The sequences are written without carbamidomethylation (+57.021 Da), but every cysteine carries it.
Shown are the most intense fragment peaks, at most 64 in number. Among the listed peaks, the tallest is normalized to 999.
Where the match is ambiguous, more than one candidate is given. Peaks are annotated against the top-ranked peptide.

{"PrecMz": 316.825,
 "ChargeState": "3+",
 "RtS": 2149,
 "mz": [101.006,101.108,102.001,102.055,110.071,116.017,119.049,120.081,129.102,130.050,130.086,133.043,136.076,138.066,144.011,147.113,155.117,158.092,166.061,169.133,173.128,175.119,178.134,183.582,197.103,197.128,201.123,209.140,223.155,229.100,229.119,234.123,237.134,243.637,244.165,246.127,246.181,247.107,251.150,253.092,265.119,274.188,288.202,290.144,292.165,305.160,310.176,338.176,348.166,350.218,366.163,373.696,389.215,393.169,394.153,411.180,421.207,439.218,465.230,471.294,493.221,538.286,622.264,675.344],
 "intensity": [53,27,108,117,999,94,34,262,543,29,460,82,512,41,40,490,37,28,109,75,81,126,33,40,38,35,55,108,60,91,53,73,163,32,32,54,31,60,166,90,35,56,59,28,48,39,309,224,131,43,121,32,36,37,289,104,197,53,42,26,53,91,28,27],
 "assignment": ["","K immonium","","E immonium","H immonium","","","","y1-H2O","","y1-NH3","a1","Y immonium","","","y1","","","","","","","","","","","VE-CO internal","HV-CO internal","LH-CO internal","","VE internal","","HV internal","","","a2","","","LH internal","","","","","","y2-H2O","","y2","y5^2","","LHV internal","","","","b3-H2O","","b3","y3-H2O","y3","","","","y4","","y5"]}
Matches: {"CLHVEYK": 0.99}
Share of listed intensity explained: 66%
Backbone bonds with an ion: 5 of 6
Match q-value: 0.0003
Observed mass: 947.453 Da
Order taken from the database: C1-L2

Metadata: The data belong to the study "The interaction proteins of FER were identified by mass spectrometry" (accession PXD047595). In terms of species, the sample is from Arabidopsis thaliana. Sample details: genotype: FER-GFP transgenic; treatment: FER-GFP pull-down. The protein sample was treated with trypsin for digestion. Fragmentation was carried out by HCD, with Q Exactive Plus as the instrument.